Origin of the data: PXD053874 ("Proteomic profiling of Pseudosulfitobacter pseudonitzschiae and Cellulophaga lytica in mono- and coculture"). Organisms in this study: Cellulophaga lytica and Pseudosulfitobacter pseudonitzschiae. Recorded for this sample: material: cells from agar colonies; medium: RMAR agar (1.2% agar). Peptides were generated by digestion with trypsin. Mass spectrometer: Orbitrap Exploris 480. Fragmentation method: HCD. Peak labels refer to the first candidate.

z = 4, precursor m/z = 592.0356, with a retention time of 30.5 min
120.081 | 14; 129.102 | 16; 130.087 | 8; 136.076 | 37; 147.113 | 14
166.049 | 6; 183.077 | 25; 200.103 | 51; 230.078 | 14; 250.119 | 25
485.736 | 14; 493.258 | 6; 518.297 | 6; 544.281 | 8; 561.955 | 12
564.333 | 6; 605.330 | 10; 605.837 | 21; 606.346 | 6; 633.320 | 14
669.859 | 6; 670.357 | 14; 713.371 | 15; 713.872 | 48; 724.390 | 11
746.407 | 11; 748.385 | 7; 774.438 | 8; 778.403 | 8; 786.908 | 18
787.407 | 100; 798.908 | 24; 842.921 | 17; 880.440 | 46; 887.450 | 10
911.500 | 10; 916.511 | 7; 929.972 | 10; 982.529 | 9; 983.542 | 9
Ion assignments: 147.113 = y_1 +K | 518.297 = y_4 +ENK | 633.320 = y_5 +D | 746.407 = y_6 +L | 916.511 = y_8 +GL | 748.385 = y_12++ | 798.908 = y_13++ +T | 880.440 = y_14++ +Y | 929.972 = y_15++ +V | 129.102 = y_1-H2O | 130.087 = y_1-NH3 | 250.119 = a_2 | 136.076 = Y immonium
Peptide call: NYDNVYTERYMGLLDENKK (firm)
Modifications: none | Share of listed intensity explained: 32% | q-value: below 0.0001 | Protein match: Dipeptidyl-peptidase IV (Celly_3275, F0RF75) | Observed mass: 2364.113 Da | Order taken from the database: N1-N4, E8-M11, G12-L13, E16-K18